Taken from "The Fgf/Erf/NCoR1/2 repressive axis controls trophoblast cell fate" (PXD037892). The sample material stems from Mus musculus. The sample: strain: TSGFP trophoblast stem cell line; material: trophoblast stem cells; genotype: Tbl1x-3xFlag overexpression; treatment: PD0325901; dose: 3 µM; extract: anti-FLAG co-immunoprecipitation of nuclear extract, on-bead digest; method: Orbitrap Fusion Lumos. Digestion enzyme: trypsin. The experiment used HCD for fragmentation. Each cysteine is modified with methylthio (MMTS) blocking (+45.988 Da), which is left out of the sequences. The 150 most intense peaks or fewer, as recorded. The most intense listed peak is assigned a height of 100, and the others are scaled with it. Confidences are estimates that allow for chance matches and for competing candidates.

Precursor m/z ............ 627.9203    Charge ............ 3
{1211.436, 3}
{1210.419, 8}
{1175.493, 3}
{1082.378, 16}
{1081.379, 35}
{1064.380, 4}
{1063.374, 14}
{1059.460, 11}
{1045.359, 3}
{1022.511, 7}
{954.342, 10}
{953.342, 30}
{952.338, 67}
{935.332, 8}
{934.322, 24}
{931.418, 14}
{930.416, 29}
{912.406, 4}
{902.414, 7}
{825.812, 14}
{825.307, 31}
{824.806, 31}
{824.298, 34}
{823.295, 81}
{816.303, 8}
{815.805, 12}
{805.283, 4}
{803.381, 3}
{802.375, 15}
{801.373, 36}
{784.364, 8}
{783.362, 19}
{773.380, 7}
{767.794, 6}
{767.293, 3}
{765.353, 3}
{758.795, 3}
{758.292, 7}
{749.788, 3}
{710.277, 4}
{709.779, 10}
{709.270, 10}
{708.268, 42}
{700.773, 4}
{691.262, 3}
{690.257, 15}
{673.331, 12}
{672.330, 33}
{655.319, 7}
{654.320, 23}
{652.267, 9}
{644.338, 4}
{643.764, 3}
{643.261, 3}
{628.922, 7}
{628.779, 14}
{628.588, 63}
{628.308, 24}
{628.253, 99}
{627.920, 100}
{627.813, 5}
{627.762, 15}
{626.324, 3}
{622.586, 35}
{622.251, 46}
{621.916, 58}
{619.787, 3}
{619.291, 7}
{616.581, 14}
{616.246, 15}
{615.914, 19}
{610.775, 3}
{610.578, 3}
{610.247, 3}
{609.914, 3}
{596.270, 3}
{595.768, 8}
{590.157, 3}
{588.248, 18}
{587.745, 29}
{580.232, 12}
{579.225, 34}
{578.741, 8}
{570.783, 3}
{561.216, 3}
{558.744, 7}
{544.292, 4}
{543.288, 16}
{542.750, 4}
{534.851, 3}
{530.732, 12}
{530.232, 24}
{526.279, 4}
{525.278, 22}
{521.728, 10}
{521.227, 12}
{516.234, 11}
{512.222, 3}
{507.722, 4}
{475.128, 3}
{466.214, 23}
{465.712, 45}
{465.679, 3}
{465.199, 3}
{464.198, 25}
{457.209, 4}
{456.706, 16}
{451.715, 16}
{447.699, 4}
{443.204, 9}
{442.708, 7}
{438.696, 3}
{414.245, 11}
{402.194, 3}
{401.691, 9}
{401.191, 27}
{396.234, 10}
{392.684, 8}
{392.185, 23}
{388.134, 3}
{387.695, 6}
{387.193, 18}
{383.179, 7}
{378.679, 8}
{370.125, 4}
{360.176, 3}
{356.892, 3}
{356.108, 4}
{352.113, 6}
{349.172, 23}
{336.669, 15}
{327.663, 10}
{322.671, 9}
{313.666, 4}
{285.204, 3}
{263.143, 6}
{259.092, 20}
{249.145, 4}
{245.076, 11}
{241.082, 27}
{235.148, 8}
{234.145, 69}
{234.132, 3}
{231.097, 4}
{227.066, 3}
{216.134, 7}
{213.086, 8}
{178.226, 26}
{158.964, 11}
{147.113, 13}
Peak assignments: 147.113 y1, 234.145 y2, 349.172 y3, 464.198 y4, 579.225 y5, 708.268 y6, 823.295 y7, 952.338 y8, 1081.379 y9, 1210.419 y10, 285.204 b2, 414.245 b3, 543.288 b4, 672.330 b5, 336.669 b5(2+), 801.373 b6, 401.191 b6(2+), 930.416 b7, 465.712 b7(2+), 1059.460 b8, 530.232 b8(2+), 587.745 b9(2+), 652.267 b10(2+), 767.293 b12(2+), 216.134 y2-18, 561.216 y5-18, 690.257 y6-18, 805.283 y7-18, 934.322 y8-18, 1063.374 y9-18, 396.234 b3-18, 525.278 b4-18, 263.143 b4-18(2+), 654.320 b5-18, 327.663 b5-18(2+), 783.362 b6-18, 392.185 b6-18(2+), 912.406 b7-18, 456.706 b7-18(2+), 521.227 b8-18(2+), 578.741 b9-18(2+), 643.261 b10-18(2+), 700.773 b11-18(2+), 758.292 b12-18(2+), 815.805 b13-18(2+), 644.338 a5, 773.380 a6, 621.916 prec-18(3+), 627.920 prec(3+), 227.066 int. ED-18, 231.097 int. EE-28, 241.082 int. EE-18, 245.076 int. ED, 259.092 int. EE, 370.125 int. EEE-18, 388.134 int. EEE, 475.128 int. DEDD, 235.148 y2 M+1, 392.684 b6-18(2+) M+1, 401.691 b6(2+) M+1, 402.194 b6(2+) M+2, 457.209 b7-18(2+) M+1, 465.199 y4 M+1, 466.214 b7(2+) M+1, 521.728 b8-18(2+) M+1, 526.279 b4-18 M+1, 530.732 b8(2+) M+1, 544.292 b4 M+1, 580.232 y5 M+1, 588.248 b9(2+) M+1, 622.251 prec-18(3+) M+1, 622.586 prec-18(3+) M+2, 628.253 prec(3+) M+1, 628.588 prec(3+) M+2, 628.922 prec(3+) M+3, 643.764 b10-18(2+) M+1, 655.319 b5-18 M+1, 673.331 b5 M+1, 691.262 y6-18 M+1, 709.270 y6 M+1, 710.277 y6 M+2, 758.795 b12-18(2+) M+1, 767.794 b12(2+) M+1, 784.364 b6-18 M+1, 802.375 b6 M+1, 803.381 b6 M+2, 816.303 b13-18(2+) M+1, 824.298 y7 M+1, 825.307 y7 M+2, 931.418 b7 M+1, 935.332 y8-18 M+1, 953.342 y8 M+1, 954.342 y8 M+2, 1064.380 y9-18 M+1, 1082.378 y9 M+1
Match: RKEEEEEEDEDDDSK
Est. probability: 0.99
Next best: none close
Mods: none
Cleavages seen: 13 of 14
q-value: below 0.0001
Organism: Mus musculus
Precursor neutral mass: 1880.739 Da